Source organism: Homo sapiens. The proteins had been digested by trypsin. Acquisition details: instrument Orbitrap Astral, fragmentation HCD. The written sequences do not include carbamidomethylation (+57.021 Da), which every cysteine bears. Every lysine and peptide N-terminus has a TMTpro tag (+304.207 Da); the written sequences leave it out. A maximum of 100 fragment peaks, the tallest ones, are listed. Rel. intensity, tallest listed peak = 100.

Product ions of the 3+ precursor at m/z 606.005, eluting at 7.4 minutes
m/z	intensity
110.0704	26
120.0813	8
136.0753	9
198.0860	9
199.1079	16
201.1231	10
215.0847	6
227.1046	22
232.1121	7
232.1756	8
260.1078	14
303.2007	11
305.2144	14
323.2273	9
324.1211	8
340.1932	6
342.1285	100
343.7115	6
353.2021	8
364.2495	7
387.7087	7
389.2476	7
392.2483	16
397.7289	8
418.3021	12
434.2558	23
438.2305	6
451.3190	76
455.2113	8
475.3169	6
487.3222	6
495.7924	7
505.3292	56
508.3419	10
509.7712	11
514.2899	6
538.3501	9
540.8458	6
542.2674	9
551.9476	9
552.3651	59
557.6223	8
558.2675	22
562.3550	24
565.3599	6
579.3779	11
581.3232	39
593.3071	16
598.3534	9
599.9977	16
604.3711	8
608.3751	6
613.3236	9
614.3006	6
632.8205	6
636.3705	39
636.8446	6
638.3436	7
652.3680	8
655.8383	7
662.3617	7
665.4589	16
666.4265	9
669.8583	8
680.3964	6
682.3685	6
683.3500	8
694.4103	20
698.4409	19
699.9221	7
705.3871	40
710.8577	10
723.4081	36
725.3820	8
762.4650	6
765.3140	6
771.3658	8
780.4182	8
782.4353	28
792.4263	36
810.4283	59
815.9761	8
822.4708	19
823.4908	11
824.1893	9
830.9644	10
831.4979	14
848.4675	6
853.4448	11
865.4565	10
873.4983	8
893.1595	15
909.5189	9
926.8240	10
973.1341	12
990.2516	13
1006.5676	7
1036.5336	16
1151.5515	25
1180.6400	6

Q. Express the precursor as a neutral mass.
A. With 1.00728 as the proton mass, (m/z − 1.00728) × 3 = 1814.993 Da.

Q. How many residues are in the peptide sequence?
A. A total of 11 residues.

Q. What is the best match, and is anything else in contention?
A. SLMSSPEDLTK (0.99)

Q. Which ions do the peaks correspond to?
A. 451.3190 y1 | 552.3651 y2 | 665.4589 y3 | 909.5189 y5 | 1006.5676 y6 | 1180.6400 y8 | 392.2483 b1 | 505.3292 b2 | 636.3705 b3 | 723.4081 b4 | 810.4283 b5 | 1036.5336 b7 | 1151.5515 b8 | 762.4650 y4-H2O | 487.3222 b2-H2O | 705.3871 b4-H2O | 792.4263 b5-H2O | 364.2495 a1 | 608.3751 a3 | 782.4353 a5 | 599.9977 prec-H2O^3+ | 324.1211 internal PED-H2O | 342.1285 internal PED | 455.2113 internal PEDL | 305.2144 cleaved tag

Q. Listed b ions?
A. b1, b2, b3, b4, b5, b7 and b8.